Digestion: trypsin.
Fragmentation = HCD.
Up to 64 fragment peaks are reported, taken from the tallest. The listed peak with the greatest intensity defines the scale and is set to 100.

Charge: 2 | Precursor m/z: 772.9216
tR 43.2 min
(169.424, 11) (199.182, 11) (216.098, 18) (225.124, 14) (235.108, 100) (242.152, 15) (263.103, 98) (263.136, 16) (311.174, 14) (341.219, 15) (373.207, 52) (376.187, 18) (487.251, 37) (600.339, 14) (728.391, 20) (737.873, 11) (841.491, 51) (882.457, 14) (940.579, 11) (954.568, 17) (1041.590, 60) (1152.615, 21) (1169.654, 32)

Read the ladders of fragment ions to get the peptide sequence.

The neutral mass calculated from the precursor m/z 772.9216 and charge 2+ is 1543.829 Da.

y series from the C-terminal end, starting value H2O + H+ (19.018):
y? 373.207: +354.189 = unidentified residues
y? 487.251: +114.044 = N
y? 600.339: +113.088 = L/I
y? 728.391: +128.052 = Q
y? 841.491: +113.100 = L/I
y? 954.568: +113.077 = L/I
y? 1041.590: +87.022 = S
y? 1169.654: +128.064 = Q
Interval from the last y ion to the full peptide (MH+): 375.18 = unidentified residues

b series, N-terminal end first, starting from the mass of a proton (1.007):
b2 263.103: +262.096 = a gap, perhaps D + F, or M + M
b3 376.187: +113.084 = L/I

What the steps support is [262.096 Da]LQSLLQLN[354.189 Da]; they leave the rest open. Read L as L or I.

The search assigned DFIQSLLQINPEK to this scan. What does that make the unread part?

- DF: calculated 262.095, observed 262.096
- PEK: calculated 354.190, observed 354.189
Total: 1543.825 Da calculated, 1543.829 Da from the precursor.

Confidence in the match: 99%
Assignments:
373.21: y3
487.25: y4
600.34: y5
728.39: y6
841.49: y7
954.57: y8
1041.59: y9
1169.65: y10
263.10: b2
376.19: b3
1152.62: y10-NH3
235.11: a2
216.10: int QS
242.15: int IQ